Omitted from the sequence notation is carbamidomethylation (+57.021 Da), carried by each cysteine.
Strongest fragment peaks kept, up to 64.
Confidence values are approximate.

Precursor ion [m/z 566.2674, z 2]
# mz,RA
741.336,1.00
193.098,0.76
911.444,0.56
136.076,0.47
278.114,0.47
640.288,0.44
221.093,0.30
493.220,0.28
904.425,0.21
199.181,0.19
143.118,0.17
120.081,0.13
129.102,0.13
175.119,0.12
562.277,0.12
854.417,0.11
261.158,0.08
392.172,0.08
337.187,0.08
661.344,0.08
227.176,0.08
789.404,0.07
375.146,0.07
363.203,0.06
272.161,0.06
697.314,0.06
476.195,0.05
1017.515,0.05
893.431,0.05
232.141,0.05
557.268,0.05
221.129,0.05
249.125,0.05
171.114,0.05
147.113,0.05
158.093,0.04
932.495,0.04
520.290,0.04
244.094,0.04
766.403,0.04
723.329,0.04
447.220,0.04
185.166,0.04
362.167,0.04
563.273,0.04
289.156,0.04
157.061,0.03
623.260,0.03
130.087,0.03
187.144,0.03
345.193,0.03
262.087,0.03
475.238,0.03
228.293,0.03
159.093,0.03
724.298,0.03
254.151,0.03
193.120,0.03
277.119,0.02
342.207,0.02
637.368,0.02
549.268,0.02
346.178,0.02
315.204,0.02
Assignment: GYGLTFTCGR
Est. probability: 99%
PTMs: only the fixed ones; Chemical formula: C49H74N14O15S; Monoisotopic mass: 1130.5179 Da
Labelled peaks:
  741.336 y6
  193.098 a2
  911.444 y8
  136.076 immonium Y
  278.114 b3
  640.288 y5
  221.093 b2
  493.220 y4
  143.118 GL-CO internal
  120.081 immonium F
  175.119 y1
  854.417 y7
  392.172 y3
  375.146 y3-NH3
  272.161 GLT internal
  476.195 y4-NH3
  893.431 y8-H2O
  232.141 y2
  221.129 TF-CO internal
  249.125 TF internal
  171.114 GL internal
  158.093 y1-NH3
  723.329 y6-H2O
  447.220 y8-H2O^2
  362.167 y6-H2O^2
  623.260 y5-NH3
  262.087 TC internal
  254.151 GLT-H2O internal

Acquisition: Biological source: Bombyx mori. Sample conditions: material: whole animal; time: pupa, day 3 post-pupation; stage: pupa. Digested with trypsin. Spectra were recorded on Orbitrap Exploris 480 using HCD fragmentation.